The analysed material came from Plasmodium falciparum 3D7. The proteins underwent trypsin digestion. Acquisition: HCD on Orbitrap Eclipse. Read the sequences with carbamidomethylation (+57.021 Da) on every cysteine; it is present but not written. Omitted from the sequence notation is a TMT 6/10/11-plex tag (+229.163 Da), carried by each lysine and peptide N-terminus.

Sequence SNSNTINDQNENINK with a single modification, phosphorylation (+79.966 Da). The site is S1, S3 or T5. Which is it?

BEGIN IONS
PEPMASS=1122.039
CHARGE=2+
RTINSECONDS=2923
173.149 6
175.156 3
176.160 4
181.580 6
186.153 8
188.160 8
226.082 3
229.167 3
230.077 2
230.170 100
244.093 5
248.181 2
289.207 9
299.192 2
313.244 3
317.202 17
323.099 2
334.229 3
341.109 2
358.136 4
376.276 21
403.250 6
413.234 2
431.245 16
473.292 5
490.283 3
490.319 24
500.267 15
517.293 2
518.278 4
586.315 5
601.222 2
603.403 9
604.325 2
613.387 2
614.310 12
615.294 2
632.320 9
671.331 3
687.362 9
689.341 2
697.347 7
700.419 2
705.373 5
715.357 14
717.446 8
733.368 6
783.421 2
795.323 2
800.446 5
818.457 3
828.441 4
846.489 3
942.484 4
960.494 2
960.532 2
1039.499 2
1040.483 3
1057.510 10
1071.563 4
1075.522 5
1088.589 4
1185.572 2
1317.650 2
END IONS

SNSNT(ph)INDQNENINK, with T5 as the site. The site that agrees with b(3) at 518.278 and b(4) at 632.320 is T5 and not S3. Agreement with b(1) at 317.202, b(2) at 431.245 and b(4) at 632.320 is found for T5 but not for S1.

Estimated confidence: 98%
Annotation: 230.077 internal-ND | 230.170 whole tag | 244.093 internal-DQ | 289.207 a(1) | 317.202 b(1) | 358.136 internal-NDQ | 376.276 y(1) | 403.250 a(2) | 413.234 b(2)-H2O | 431.245 b(2) | 473.292 y(2)-NH3 | 490.283 a(3) | 490.319 y(2) | 500.267 b(3)-H2O | 518.278 b(3) | 603.403 y(3) | 604.325 a(4) | 614.310 b(4)-H2O | 615.294 b(4)-NH3 | 632.320 b(4) | 700.419 y(4)-NH3 | 715.357 b(5)-H3PO4 | 717.446 y(4) | 795.323 b(5)-H2O | 828.441 b(6)-H3PO4 | 846.489 y(5) | 942.484 b(7)-H3PO4 | 960.532 y(6) | 1057.510 b(8)-H3PO4 | 1071.563 y(7)-NH3 | 1088.589 y(7) | 1185.572 b(9)-H3PO4 | 1317.650 y(9)